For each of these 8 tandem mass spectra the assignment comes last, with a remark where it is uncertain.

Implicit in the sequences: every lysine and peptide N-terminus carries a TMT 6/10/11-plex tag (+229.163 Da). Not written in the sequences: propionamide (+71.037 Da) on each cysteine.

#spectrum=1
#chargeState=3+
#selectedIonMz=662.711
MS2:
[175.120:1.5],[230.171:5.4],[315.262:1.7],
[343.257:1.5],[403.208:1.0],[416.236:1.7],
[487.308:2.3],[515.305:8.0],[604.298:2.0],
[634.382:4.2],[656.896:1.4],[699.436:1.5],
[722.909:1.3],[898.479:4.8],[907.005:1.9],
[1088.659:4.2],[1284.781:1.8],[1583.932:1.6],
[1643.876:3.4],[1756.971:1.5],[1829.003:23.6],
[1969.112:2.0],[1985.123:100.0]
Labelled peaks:
y1+: 175.120
y3+: 403.208
y8+: 898.479
y13+: 1643.876
b1+: 343.257
b6+: 1088.659
b8+: 1284.781
b9++: 699.436
b11+: 1583.932
b8-NH3++: 634.382
a1+: 315.262
tag ion: 230.171
Leading candidate: IAEMGKPVLGENNR
Estimated probability: 90%
Alternatives: nothing close
Modifications: only the fixed ones; Bond coverage: 6 of 13; Stretches of unproven order: A2-K6, P7-V8, G10-E11

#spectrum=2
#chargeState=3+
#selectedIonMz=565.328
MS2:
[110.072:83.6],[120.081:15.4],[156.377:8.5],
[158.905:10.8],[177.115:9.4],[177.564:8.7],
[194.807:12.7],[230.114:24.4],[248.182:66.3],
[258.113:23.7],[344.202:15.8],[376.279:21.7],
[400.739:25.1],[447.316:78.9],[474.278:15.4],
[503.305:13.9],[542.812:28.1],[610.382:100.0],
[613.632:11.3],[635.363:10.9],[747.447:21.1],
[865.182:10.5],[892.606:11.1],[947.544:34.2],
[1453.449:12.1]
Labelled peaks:
y1+: 376.279
y2+: 447.316
y4+: 747.447
y6++: 474.278
b7+: 947.544
imm. H: 110.072
imm. F: 120.081
Leading candidate: GDVVFSLYHAK
Estimated probability: 80%
Alternatives: GDVVFSLHYAK (prob. 10%)
The order of two neighbouring residues is in doubt.

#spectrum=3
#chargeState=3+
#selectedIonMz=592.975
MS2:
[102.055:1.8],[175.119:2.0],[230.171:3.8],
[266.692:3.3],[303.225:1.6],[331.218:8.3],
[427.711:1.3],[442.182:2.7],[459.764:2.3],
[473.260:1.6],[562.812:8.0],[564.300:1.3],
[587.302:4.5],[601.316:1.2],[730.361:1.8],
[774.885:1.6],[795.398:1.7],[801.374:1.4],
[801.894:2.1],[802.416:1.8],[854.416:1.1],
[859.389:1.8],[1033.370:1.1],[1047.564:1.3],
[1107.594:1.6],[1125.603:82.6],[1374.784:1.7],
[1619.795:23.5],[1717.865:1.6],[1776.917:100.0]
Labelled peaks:
y1+: 175.119
y2++: 266.692
y3++: 331.218
y5++: 459.764
y6+: 1047.564
b2+: 473.260
b3+: 601.316
b4+: 730.361
b5+: 859.389
b9++: 801.894
precursor-NH3+++: 587.302
precursor+: 1776.917
imm. E: 102.055
tag ion: 230.171
Leading candidate: NEQEEQEEKR
Estimated probability: 90%
Alternatives: nothing close
Modifications: only the fixed ones; Bond coverage: 7 of 9; Stretches of unproven order: N1-E2, Q6-E7

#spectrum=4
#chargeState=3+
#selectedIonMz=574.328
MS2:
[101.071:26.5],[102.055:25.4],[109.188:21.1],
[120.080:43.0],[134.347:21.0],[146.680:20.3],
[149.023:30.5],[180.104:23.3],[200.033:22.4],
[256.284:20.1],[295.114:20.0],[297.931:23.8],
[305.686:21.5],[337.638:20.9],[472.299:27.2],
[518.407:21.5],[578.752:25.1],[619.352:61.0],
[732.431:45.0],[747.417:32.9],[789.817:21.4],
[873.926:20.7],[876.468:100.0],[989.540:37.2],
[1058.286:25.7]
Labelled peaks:
y5+: 619.352
y6+: 732.431
b2+: 472.299
b4+: 747.417
b5+: 876.468
b6+: 989.540
imm. Q: 101.071
imm. E: 102.055
imm. F: 120.080
Leading candidate: ELFQELLTLETR
Estimated probability: 90%
Alternatives: nothing close
Modifications: only the fixed ones; Bond coverage: 5 of 11; Stretches of unproven order: E1-L2, F3-Q4, T8-R12

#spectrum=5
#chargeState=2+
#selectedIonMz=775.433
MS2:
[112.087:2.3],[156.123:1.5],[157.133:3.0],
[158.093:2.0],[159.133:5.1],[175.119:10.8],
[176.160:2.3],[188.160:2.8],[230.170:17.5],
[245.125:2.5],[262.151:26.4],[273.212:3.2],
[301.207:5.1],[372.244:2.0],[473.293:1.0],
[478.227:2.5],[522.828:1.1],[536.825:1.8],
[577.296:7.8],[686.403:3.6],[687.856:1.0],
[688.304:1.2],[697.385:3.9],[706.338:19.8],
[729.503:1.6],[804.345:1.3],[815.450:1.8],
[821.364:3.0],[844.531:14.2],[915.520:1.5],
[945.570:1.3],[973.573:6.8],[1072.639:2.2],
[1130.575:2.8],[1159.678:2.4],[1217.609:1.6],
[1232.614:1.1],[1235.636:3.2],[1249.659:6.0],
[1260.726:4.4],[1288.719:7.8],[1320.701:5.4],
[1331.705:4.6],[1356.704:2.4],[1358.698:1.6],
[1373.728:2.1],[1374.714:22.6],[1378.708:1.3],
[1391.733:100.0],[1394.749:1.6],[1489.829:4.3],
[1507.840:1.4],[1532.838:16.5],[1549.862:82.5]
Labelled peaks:
y1+: 175.119
y2+: 262.151
y4+: 478.227
y5+: 577.296
y6+: 706.338
y7+: 821.364
y9+: 1249.659
b1+: 301.207
b2+: 372.244
b3+: 729.503
b4+: 844.531
b5+: 973.573
b6+: 1072.639
b6++: 536.825
b7+: 1159.678
b8+: 1288.719
y1-NH3+: 158.093
y2-NH3+: 245.125
y7-NH3+: 804.345
a1+: 273.212
a8+: 1260.726
precursor+: 1549.862
imm. R-NH3: 112.087
tag ion: 230.170
Leading candidate: AAKDEVSESR
Estimated probability: 99%
Alternatives: nothing close
Modifications: only the fixed ones; Bond coverage: 9 of 9; Stretches of unproven order: none

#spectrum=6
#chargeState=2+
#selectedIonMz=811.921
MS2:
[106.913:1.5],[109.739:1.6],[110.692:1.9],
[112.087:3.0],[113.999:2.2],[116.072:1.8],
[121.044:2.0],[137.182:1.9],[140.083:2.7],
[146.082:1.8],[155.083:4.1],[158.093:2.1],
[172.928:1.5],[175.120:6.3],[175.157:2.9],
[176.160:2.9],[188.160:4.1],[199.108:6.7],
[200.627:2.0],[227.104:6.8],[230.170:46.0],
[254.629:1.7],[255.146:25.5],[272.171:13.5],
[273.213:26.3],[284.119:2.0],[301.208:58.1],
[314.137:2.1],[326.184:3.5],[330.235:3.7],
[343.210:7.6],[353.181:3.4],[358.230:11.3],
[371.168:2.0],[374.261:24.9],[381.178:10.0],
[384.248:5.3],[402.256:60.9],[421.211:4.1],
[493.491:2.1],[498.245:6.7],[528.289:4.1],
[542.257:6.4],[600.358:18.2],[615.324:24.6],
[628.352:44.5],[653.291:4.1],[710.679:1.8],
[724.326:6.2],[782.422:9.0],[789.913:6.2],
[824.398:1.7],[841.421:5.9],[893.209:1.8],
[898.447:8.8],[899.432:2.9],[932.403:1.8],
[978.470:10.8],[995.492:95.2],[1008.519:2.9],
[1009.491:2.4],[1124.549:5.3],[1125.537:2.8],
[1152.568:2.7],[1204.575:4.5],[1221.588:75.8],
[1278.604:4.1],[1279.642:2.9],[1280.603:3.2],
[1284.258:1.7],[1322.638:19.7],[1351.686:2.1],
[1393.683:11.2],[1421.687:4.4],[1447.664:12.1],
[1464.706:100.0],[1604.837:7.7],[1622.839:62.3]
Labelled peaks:
y1+: 175.120
y2+: 272.171
y3+: 343.210
y5+: 528.289
y6+: 615.324
y8+: 841.421
y8++: 421.211
y9+: 898.447
y10+: 995.492
y10++: 498.245
y11+: 1124.549
y12+: 1221.588
y13+: 1322.638
b1+: 301.208
b2+: 402.256
b4+: 628.352
b6+: 782.422
b8+: 1008.519
b10+: 1152.568
b12+: 1351.686
y1-NH3+: 158.093
y2-NH3+: 255.146
y3-NH3+: 326.184
y8-NH3+: 824.398
y10-NH3+: 978.470
y12-NH3+: 1204.575
b2-H2O+: 384.248
a1+: 273.213
a2+: 374.261
a4+: 600.358
precursor+: 1622.839
int(PG): 155.083
int(TP): 199.108
int(PE): 227.104
int(PES): 314.137
int(PEPG): 381.178
imm. R-NH3: 112.087
tag ion: 230.170
Leading candidate: ATPEPGPESGQAPR
Estimated probability: 99%
Alternatives: nothing close
Modifications: only the fixed ones; Bond coverage: 12 of 13; Stretches of unproven order: P7-E8

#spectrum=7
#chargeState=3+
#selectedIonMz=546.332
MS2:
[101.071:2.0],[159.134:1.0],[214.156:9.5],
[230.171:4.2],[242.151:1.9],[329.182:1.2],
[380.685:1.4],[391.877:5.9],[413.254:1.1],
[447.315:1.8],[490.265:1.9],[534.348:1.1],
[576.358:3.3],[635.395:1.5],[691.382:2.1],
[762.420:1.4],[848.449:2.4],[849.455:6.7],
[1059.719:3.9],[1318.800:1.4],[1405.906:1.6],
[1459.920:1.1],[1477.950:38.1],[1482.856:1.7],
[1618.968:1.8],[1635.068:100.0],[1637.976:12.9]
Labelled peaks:
y2+: 447.315
y3+: 534.348
y4+: 635.395
y7++: 490.265
imm. Q: 101.071
tag ion: 230.171
Leading candidate: KAESQTSAK
Estimated probability: 90%
Alternatives: nothing close
Modifications: only the fixed ones; Bond coverage: 4 of 8; Stretches of unproven order: K1-A2, E3-Q5, A8-K9

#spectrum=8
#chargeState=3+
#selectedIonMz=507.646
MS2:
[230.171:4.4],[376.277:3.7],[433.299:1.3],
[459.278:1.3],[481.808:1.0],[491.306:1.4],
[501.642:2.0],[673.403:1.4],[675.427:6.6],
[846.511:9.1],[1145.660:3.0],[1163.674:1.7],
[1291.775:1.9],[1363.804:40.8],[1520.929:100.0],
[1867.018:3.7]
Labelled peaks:
y1+: 376.277
y2+: 491.306
y4+: 675.427
b4+: 846.511
b5++: 459.278
b7+: 1145.660
precursor-H2O+++: 501.642
precursor+: 1520.929
tag ion: 230.171
Leading candidate: SKGDALDK
Estimated probability: 90%
Alternatives: nothing close
Modifications: only the fixed ones; Bond coverage: 4 of 7; Stretches of unproven order: S1-D4

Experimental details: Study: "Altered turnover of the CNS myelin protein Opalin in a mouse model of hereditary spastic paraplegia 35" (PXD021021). Sample origin: Mus musculus. The digestion used trypsin. The mass spectrometer used for acquisition was LTQ Orbitrap Velos. Where isotope peaks gave a fragment's charge, it was converted to its singly charged m/z.